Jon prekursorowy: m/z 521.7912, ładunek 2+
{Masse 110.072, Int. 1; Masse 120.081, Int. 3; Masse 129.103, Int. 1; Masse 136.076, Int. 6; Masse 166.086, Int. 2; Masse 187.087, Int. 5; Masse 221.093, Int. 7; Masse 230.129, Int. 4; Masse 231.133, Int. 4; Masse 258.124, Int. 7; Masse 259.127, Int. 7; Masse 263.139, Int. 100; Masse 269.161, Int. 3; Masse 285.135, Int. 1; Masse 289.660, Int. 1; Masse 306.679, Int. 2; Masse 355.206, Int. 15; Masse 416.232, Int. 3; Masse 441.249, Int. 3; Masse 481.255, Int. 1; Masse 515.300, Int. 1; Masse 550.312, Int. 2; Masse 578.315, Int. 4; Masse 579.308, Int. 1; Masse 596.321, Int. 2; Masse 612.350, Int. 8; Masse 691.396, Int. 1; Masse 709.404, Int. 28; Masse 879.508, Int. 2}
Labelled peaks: 110.072 (H immonium), 120.081 (F immonium), 136.076 (Y immonium), 221.093 (b2), 269.161 (y2), 306.679 (y5++), 355.206 (y6++), 416.232 (y3), 441.249 (internal PPVF), 481.255 (internal PVFH), 515.300 (y4), 612.350 (y5), 709.404 (y6), 879.508 (y8)
Peptide call: YGLPPVFHI (prob. 99%)
Chemical formula: C53H75N11O11
Calculated mass: 1041.5648 Da
Mass error: +3.0 ppm
Bond coverage: 7 of 8
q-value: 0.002

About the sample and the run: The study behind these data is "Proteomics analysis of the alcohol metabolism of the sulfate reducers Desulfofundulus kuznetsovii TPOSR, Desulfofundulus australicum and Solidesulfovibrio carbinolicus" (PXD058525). Conditions of this sample: organism: Desulfofundulus kuznetsovii; strain: TPOSR; material: cells; genotype: wild type; treatment: electron donor: butanol; dose: 5 mM; medium: sulfate basal medium with cobalt and vitamin B12; time: mid-exponential phase; setting: 55 °C. Digestion was done with trypsin. Instrument: Orbitrap Exploris 480 (fragmentation by HCD).